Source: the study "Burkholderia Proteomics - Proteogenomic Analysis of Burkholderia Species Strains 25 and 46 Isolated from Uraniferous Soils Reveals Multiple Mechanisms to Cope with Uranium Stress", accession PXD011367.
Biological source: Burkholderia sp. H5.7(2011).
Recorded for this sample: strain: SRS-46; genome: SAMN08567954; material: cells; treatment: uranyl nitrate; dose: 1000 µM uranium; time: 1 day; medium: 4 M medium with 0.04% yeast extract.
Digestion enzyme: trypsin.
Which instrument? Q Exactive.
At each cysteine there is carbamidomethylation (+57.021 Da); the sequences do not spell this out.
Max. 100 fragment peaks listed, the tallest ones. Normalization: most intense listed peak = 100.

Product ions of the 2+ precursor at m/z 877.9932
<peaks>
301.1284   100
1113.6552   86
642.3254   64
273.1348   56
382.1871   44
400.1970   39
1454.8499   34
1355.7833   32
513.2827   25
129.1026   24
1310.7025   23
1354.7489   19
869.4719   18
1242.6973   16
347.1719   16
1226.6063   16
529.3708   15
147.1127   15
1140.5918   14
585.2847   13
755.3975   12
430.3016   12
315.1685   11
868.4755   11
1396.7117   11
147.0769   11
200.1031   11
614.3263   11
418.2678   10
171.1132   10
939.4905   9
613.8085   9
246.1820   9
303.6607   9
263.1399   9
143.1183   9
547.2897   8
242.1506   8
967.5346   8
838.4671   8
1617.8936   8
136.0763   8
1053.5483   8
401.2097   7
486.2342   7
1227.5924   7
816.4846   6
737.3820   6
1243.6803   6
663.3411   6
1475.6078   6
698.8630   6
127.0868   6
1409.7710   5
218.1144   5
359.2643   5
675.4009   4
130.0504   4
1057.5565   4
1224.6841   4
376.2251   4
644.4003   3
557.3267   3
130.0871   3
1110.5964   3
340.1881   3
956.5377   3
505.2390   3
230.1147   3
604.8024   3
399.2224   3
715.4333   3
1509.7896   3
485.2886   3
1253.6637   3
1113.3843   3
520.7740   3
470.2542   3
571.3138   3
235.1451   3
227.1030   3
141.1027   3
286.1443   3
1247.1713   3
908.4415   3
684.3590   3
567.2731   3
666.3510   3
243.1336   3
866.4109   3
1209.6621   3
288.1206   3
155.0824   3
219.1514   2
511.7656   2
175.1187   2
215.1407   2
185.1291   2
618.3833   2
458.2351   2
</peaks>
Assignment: HYVLEPSLTADVALVK (0.99)
Chemical formula: C81H131N19O24; Calculated monoisotopic mass: 1753.9614 Da; Error: +5.9 ppm; Intensity explained: 73%; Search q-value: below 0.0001; Neutral mass: 1753.972 Da; Order not shown by the fragments: P6-L8
Marked peaks: y1-H2O 129.1026 | y1-NH3 130.0871 | Imm-Y 136.0763 | int. VA-CO 143.1183 | y1 147.1127 | int. VA 171.1132 | int. AL 185.1291 | int. LT 215.1407 | int. EP 227.1030 | int. YV-CO 235.1451 | int. LE 243.1336 | y2 246.1820 | int. YV 263.1399 | a2 273.1348 | int. TAD 288.1206 | b2 301.1284 | int. LEP 340.1881 | y3 359.2643 | int. YVL 376.2251 | b3-H2O 382.1871 | int. PSLT 399.2224 | b3 400.1970 | y4 430.3016 | b8^2 470.2542 | a4 485.2886 | b9-H2O^2 511.7656 | b4 513.2827 | b9^2 520.7740 | y5 529.3708 | b10-H2O^2 547.2897 | y11^2 557.3267 | int. PSLTAD 585.2847 | b11-H2O^2 604.8024 | b11^2 613.8085 | a5 614.3263 | b5 642.3254 | y6 644.4003 | b12^2 663.3411 | b13^2 698.8630 | y7 715.4333 | b14^2 755.3975 | y8 816.4846 | precursor-NH3^2 869.4719 | b8 939.4905 | y11 1113.6552 | y12-H2O 1224.6841 | b11 1226.6063 | y12 1242.6973 | y13 1355.7833 | b13 1396.7117 | y14 1454.8499 | b14 1509.7896 | y15 1617.8936